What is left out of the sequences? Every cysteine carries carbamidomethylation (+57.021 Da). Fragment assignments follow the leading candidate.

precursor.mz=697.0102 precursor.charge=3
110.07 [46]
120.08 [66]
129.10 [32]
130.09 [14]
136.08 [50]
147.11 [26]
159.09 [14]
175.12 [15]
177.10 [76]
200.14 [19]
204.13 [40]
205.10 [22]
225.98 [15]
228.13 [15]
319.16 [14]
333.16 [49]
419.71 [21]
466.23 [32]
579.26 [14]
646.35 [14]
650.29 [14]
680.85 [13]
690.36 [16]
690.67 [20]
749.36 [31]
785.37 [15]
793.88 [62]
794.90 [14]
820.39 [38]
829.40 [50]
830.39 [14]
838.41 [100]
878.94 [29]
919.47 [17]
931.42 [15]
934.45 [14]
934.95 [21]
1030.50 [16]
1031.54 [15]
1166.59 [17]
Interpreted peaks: {"y1 +K": 147.11, "y2 +G": 204.13, "y3 +N[Deamidated]": 319.16, "y4 +F": 466.23, "y7 +PFQ": 838.41, "y7(2+)": 419.71, "y11": 1166.59, "y15(2+)": 793.88, "y16(2+) +A": 829.40, "y17(2+) +V": 878.94, "b2 +GF": 205.10, "b3 +Q": 333.16, "y1-H2O": 129.10, "y1-NH3": 130.09, "y15-NH3(2+)": 785.37, "y16-H2O(2+)": 820.39, "a2": 177.10, "internal-QV-CO": 200.14, "internal-QV": 228.13, "internal-PEGHSA": 579.26, "immonium H": 110.07, "immonium F": 120.08}
Possible identities:
#1 GFQVAPEGHSAAVPFQFN[Deamidated]GK (confidence 0.99)
Formula: C96H137N25O28
Monoisotopic mass: 2088.0065 Da
Mass error: +1.1 ppm
Bond coverage: 10 of 19
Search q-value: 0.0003
Order taken from the database: G1-F2, P6-H9, S10-V13, P14-Q16

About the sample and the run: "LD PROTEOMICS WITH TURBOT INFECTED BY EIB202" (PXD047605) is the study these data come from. The sample was taken from Scophthalmus maximus. Conditions of this sample: material: liver lipid droplets; time: 48 hours post-injection; treatment: PBS injection (control). Peptides were generated by digestion with trypsin. Instrument used: Q Exactive HF. Fragmentation used: HCD.